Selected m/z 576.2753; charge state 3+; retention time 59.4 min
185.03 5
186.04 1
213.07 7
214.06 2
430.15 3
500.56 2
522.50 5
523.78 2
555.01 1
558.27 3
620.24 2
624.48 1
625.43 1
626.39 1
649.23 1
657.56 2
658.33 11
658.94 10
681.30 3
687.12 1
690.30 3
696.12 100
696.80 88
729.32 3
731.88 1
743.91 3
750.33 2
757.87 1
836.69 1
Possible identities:
1. LTDFGFSC[Carbamidomethyl]QLQPGEK - 90%
Monoisotopic mass: 1725.8032 Da | Error: +0.5 ppm | Order taken from the database: L1-F6, S7-L10, P12-K15
Assignments: 690.30 = y12-H2O(2+), 681.30 = b6, 558.27 = y5, 430.15 = y4, 523.78 = y9(2+)

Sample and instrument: Proteolysis: trypsin. Fragmentation by CID. MS2 resolution: low (0.5 m/z tolerance).